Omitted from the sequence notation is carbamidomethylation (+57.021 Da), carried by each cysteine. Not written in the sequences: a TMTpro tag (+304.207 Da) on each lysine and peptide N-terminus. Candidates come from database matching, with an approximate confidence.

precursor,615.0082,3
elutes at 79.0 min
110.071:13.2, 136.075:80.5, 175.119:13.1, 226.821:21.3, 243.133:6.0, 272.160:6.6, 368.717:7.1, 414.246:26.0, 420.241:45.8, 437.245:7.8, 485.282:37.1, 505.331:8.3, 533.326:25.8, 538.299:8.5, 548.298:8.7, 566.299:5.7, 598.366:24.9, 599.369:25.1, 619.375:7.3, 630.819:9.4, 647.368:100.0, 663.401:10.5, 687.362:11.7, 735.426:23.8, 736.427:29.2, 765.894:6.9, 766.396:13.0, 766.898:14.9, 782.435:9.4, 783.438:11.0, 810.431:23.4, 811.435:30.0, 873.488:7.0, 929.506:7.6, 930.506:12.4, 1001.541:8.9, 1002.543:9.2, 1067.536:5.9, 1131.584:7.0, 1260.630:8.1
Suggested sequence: LSGTISEEALYLSR
Reliability: fairly high, 90%
Formula: C75[13C]7H136N18[15N]2O27
Theoretical neutral mass: 1842.0059 Da
Precursor mass error: -1.7 ppm
Intensity explained: 17%
Backbone bonds with an ion: 5 of 13
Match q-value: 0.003
Protein match: Putative 2-nitropropane dioxygenase (Bd1705, Q6MMD1)
Protein positions: 360-373
Taxon: Bdellovibrio bacteriovorus
Precursor neutral mass: 1842.003 Da
Order not fixed by the main ion series: L1-S2, G3-T4, S6-L10, Y11-S13
Peak annotations: {"y1": 175.12, "y4": 538.30, "y9": 1067.54, "b2": 505.33, "b4": 663.40, "imm. Y": 136.08}
Probably co-isolated: DINYLSALEEAGHHIAPAAR, 4+, precursor 613.83. Ions: y4 414.25, y5 485.28, b2 533.33, y6 598.37, b3 647.37, y7 735.43, b4 810.43, y9 929.51

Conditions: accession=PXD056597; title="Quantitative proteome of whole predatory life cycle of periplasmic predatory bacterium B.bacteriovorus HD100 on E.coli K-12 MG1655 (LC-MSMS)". Biological source: Bdellovibrio bacteriovorus HD100. Digestion of the proteins employed trypsin. Analysis was carried out on Orbitrap Fusion Lumos.